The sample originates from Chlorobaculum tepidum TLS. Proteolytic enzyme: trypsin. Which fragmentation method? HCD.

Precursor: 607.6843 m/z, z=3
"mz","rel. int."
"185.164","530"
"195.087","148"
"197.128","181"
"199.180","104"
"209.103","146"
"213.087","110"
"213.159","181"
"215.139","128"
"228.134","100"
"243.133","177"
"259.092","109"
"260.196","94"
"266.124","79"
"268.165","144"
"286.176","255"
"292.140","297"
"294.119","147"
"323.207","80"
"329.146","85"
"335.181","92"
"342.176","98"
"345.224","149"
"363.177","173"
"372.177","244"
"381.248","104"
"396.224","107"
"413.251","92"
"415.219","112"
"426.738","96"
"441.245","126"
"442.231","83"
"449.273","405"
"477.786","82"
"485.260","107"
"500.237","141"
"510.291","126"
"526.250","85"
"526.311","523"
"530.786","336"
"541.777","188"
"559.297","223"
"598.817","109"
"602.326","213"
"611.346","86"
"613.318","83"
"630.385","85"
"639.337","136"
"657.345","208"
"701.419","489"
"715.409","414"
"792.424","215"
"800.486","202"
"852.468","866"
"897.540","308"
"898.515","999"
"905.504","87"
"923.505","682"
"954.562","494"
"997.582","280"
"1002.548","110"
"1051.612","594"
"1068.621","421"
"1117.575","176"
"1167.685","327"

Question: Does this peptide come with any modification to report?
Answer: No, nothing to report.

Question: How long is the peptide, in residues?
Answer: The peptide has 17 residues.

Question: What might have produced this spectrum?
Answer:
* TALLEELPGPVAQELIK	0.98

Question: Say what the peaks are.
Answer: 260.196 -> y2 | 630.385 -> y5 | 701.419 -> y6 | 800.486 -> y7 | 897.540 -> y8 | 449.273 -> y8++ | 954.562 -> y9 | 477.786 -> y9++ | 1051.612 -> y10 | 526.311 -> y10++ | 286.176 -> b3 | 657.345 -> b6 | 268.165 -> b3-H2O | 381.248 -> b4-H2O | 510.291 -> b5-H2O | 639.337 -> b6-H2O | 329.146 -> int(AQE) | 372.177 -> int(LEE) | 396.224 -> int(PVAQ) | 442.231 -> int(AQEL) | 485.260 -> int(LLEE)

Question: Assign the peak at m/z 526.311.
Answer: It is y10++ at m/z 526.311: the last 10 residues (PGPVAQELIK), charge 2+.

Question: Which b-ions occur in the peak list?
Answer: b3 and b6.